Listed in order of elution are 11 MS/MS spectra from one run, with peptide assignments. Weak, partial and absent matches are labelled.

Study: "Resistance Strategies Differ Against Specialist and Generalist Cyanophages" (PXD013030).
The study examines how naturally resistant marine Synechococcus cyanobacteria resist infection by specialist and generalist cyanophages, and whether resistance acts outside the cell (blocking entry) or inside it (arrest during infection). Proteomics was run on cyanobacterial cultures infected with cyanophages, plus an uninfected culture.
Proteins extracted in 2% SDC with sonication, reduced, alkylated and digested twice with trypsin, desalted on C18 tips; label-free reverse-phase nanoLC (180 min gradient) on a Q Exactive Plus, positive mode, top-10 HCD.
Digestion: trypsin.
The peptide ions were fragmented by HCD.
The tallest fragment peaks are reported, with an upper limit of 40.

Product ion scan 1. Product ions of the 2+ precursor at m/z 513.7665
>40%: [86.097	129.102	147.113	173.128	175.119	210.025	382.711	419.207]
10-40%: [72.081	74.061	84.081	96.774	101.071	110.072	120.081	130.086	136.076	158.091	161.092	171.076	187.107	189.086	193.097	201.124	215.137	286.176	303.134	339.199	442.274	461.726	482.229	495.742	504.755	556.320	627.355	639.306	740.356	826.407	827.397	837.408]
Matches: {"FNHANPAVR picked at isotope +1": "probable, 95%"}
Residues the ladder does not order: F1-N2, P6-V8
Fragment assignments: 175.12 [y1]; 442.27 [y4]; 556.32 [y5]; 627.36 [y6]; 382.71 [y7^2+]; 158.09 [y1-17]; 504.76 [prec-17^2+]; 72.08 [Imm-V]; 110.07 [Imm-H]; 120.08 [Imm-F]

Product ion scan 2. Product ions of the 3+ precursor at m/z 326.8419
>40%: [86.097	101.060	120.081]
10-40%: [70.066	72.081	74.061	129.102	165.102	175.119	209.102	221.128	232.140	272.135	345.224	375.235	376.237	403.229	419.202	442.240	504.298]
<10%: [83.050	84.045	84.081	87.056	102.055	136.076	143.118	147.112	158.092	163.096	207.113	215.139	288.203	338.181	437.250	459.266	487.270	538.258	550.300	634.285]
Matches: {"RDFTNLGR": "secure, 99%"}
Residues the ladder does not order: R1-D2
Fragment assignments: 175.12 [y1]; 232.14 [y2]; 345.22 [y3]; 459.27 [y4]; 272.14 [b2]; 419.20 [b3]; 158.09 [y1-17]; 442.24 [y4-17]; 74.06 [Imm-T]; 86.10 [Imm-L/I]; 87.06 [Imm-N]; 120.08 [Imm-F]

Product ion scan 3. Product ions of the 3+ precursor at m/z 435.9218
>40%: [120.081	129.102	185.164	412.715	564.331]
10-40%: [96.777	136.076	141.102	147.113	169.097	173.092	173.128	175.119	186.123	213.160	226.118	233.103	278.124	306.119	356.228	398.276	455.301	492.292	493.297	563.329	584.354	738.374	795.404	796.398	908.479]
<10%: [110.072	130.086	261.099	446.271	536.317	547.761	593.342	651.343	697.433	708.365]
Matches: {"GKLVLSDFNK[Carbamidomethyl]K": "favoured, 70%", "something unlisted": "outside chance, 30%"}
Fragment assignments: 147.11 [y1]; 446.27 [y3]; 593.34 [y4]; 708.37 [y5]; 795.40 [y6]; 908.48 [y7]; 186.12 [b2]; 398.28 [b4]; 129.10 [y1-18]; 130.09 [y1-17]; 169.10 [b2-17]; 141.10 [b3-18^2+]; 120.08 [Imm-F]

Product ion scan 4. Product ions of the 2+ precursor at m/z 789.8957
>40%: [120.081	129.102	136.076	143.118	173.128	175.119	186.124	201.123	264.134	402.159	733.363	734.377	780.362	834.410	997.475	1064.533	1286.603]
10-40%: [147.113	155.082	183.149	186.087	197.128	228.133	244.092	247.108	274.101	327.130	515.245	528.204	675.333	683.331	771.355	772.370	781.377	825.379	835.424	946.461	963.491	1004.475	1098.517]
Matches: {"[Carbamidomethyl]-TDQLTQTPLYGER": "favoured, 65%", "TD[Carbamidomethyl]QLTQTPLYGER": "outside chance, 5%", "something unlisted": "outside chance, 30%"}
The doubt is over which residue is modified.
Fragment assignments for the leading candidate: 175.12 [y1]; 734.38 [y6]; 835.42 [y7]; 963.49 [y8]; 1064.53 [y9]; 274.10 [b2]; 402.16 [b3]; 515.25 [b4]; 946.46 [y8-17]; 781.38 [prec-17^2+]; 136.08 [Imm-Y]

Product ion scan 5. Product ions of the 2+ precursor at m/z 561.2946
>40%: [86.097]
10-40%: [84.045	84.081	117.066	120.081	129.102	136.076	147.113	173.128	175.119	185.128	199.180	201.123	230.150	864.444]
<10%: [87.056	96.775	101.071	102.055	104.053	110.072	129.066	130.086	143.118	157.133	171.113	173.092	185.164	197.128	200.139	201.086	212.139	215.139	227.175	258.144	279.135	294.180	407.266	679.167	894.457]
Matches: {"[Carbamidomethyl]-SLDDQVLFK": "uncertain, 60%", "something unlisted": "uncertain, 40%"}
Fragment assignments: 147.11 [y1]; 294.18 [y2]; 407.27 [y3]; 864.44 [y7]; 258.14 [b2]; 129.10 [y1-18]; 130.09 [y1-17]; 117.07 [a1]; 230.15 [a2]; 84.05 [Imm-Q-17]; 84.08 [Imm-K-17]; 86.10 [Imm-L/I]; 101.07 [Imm-Q]; 120.08 [Imm-F]

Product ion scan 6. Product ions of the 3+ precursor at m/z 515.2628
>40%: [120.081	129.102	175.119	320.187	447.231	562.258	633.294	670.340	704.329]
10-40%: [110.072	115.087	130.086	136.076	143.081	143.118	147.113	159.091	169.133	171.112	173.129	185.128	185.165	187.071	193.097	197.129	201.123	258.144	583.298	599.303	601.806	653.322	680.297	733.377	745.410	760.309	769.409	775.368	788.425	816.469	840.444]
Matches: {"[Carbamidomethyl]-TPLTEAVAAADSQGR": "uncertain, 60%", "TPLTE[Carbamidomethyl]AVAAADSQGR": "outside chance, 5%", "something unlisted": "outside chance, 35%"}
The doubt is over which residue is modified.
Fragment assignments for the leading candidate: 175.12 [y1]; 447.23 [y4]; 562.26 [y5]; 633.29 [y6]; 704.33 [y7]; 775.37 [y8]; 599.30 [b5]; 670.34 [b6]; 769.41 [b7]; 840.44 [b8]; 115.09 [int(AA-28)]; 143.08 [int(AA)]; 143.12 [int(AV-28)]; 171.11 [int(AV)]; 187.07 [int(AD)]

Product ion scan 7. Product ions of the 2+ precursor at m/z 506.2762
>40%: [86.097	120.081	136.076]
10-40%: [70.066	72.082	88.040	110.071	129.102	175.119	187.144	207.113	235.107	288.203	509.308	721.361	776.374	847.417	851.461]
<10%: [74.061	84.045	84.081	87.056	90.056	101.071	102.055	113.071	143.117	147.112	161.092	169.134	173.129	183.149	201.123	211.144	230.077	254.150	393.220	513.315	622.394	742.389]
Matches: {"LPGVAALNDAA": "favoured, 75%", "something unlisted": "outside chance, 25%"}
Fragment assignments: 90.06 [y1]; 161.09 [y2]; 211.14 [b2]; 509.31 [b6]; 622.39 [b7]; 851.46 [b9]; 183.15 [a2]; 254.15 [int(PGV)]; 70.07 [Imm-P]; 72.08 [Imm-V]; 86.10 [Imm-L/I]; 87.06 [Imm-N]; 88.04 [Imm-D]

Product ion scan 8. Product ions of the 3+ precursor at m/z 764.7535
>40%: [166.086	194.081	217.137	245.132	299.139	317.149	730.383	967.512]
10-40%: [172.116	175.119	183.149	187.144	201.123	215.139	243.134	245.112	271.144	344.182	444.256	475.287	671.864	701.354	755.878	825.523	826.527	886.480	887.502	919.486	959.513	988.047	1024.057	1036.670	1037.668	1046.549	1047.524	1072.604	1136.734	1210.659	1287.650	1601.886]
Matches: {"MIIPANINHTGLEPMAIGIASK picked at isotope +1": "uncertain, 60%", "something unlisted": "uncertain, 40%"}
Fragment assignments: 475.29 [y5]; 887.50 [y9]; 444.26 [y9^2+]; 967.51 [y19^2+]; 1024.06 [y20^2+]; 245.13 [b2]; 201.12 [y4-17^2+]; 217.14 [a2]

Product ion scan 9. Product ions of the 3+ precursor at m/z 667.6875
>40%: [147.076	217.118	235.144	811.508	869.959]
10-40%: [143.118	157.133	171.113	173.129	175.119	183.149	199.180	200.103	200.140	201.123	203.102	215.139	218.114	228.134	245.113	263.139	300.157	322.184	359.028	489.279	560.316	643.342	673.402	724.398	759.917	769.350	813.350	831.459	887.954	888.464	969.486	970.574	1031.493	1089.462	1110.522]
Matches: {"YVGYALVAGDPSILAVNTR plus a sodium ion in place of a proton (+21.982 Da), site not determined": "uncertain, 40%", "something unlisted": "uncertain, 60%"}
Fragment assignments: 175.12 [y1]; 489.28 [y4]; 560.32 [y5]; 673.40 [y6]; 970.57 [y9]; 724.40 [y14^2+]; 759.92 [y15^2+]; 869.96 [y17^2+]; 263.14 [b2]; 1110.52 [b11-18]; 235.14 [a2]; 228.13 [int(VAG)]

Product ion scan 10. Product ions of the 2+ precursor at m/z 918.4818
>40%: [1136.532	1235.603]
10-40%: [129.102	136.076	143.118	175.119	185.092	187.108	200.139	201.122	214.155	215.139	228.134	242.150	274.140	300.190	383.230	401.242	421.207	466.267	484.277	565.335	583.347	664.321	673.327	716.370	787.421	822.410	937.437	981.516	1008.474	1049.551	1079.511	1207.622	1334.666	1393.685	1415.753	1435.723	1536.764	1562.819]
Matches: {"SVITTVVGAADSASRFPSA": "secure, 99%"}
Residues the ladder does not order: S1-V2, S12-R15, P17-A19
Fragment assignments: 274.14 [y3]; 421.21 [y4]; 822.41 [y8]; 937.44 [y9]; 1008.47 [y10]; 1079.51 [y11]; 1136.53 [y12]; 1235.60 [y13]; 1334.67 [y14]; 1435.72 [y15]; 1536.76 [y16]; 187.11 [b2]; 300.19 [b3]; 401.24 [b4]; 1415.75 [b15]; 1562.82 [b16]; 383.23 [b4-18]; 484.28 [b5-18]; 583.35 [b6-18]; 185.09 [int(PS)]; 201.12 [int(TV)]; 215.14 [int(IT)]; 228.13 [int(VGA)]

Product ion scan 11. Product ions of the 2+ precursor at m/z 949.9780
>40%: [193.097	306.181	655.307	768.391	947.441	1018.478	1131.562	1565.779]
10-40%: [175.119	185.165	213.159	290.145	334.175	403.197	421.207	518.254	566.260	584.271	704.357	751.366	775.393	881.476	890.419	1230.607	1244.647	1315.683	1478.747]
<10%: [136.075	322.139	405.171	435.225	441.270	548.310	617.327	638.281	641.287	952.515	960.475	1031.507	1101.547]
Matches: {"[Carbamidomethyl]-YISYALLAGDASVLDDR": "favoured, 65%", "something unlisted": "outside chance, 35%"}
Fragment assignments: 175.12 [y1]; 290.15 [y2]; 405.17 [y3]; 518.25 [y4]; 617.33 [y5]; 704.36 [y6]; 775.39 [y7]; 890.42 [y8]; 947.44 [y9]; 1018.48 [y10]; 1131.56 [y11]; 1244.65 [y12]; 1315.68 [y13]; 1478.75 [y14]; 1565.78 [y15]; 334.18 [b2]; 421.21 [b3]; 584.27 [b4]; 655.31 [b5]; 768.39 [b6]; 881.48 [b7]; 952.52 [b8]; 403.20 [b3-18]; 566.26 [b4-18]; 193.10 [a1]; 306.18 [a2]; 185.17 [int(VL-28)]; 213.16 [int(VL)]; 322.14 [int(SYA)]; 435.23 [int(ISYA)]; 136.08 [Imm-Y]